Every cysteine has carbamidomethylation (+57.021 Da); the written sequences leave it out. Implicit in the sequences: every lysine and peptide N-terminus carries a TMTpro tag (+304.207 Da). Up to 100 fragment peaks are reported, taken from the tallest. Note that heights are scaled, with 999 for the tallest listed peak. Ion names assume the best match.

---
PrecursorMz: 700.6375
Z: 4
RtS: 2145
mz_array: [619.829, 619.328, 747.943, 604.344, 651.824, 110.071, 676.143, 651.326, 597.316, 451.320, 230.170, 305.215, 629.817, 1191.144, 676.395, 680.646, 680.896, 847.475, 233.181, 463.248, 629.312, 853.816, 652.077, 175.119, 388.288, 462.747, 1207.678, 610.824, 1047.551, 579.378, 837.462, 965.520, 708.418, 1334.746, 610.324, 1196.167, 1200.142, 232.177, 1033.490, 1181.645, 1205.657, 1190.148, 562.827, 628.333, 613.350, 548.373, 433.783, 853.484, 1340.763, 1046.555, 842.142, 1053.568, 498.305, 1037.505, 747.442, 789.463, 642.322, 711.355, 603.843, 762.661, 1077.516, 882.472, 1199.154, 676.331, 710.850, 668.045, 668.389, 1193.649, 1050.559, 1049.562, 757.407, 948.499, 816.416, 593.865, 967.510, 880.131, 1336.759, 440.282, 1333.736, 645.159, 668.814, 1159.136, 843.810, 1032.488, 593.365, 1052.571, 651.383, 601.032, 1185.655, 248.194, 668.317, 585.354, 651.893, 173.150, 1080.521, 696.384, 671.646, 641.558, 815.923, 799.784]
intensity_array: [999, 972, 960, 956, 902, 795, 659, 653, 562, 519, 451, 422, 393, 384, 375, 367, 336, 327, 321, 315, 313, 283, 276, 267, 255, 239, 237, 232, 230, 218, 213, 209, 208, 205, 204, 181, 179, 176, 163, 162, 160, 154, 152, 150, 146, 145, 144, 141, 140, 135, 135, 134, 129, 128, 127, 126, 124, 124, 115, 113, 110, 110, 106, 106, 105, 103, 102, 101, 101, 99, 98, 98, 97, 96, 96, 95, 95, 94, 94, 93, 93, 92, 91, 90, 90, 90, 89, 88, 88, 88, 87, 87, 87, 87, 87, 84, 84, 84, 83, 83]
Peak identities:
451.320  y1 +K
579.378  y2 +Q
708.418  y3 +E
837.462  y4 +E
965.520  y5 +Q
747.943  y7++ +PK
433.783  b2++ +KE
498.305  b3++ +E
562.827  b4++ +E
1046.555  b9++
948.499  y5-NH3
789.463  y8-H3PO4++
1207.678  b5-H3PO4
604.344  b5-H3PO4++
676.143  prec-H3PO4++++
696.384  prec-NH3++++
305.215  whole tag
676.395  prec-H3PO4++++ iso1
Possible sequences:
1. KEEET(+79.97)PKQEEQK, almost certain, 99%
Mods: phosphorylation on T5
Calculated monoisotopic mass: 2798.5209 Da
Precursor mass error: -0.0 ppm
Share of listed intensity explained: 26%
Bonds covered: 9 of 11
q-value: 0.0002
Protein: Remodeling and spacing factor 1 (RSF1, Q96T23)
Species: Homo sapiens
Order not shown by the fragments: K1-E2, P6-K7

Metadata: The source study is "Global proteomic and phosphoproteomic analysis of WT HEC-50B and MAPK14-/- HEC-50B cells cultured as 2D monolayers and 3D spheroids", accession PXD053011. Species of origin: Homo sapiens. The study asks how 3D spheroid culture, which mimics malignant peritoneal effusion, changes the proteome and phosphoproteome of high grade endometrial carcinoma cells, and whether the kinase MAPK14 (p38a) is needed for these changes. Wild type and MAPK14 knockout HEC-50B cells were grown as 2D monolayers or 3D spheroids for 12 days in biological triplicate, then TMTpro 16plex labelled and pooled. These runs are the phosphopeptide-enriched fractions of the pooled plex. Conditions of this sample: strain: HEC-50B; material: cells; time: 12 days culture; extract: phosphopeptides (Fe-NTA enrichment); mixed conditions: wild type and MAPK14 knockout, 2D monolayer and 3D spheroid; fraction: 3. The digest was prepared with trypsin. Mass spectrometer: Orbitrap Exploris 480. Fragmentation method: HCD.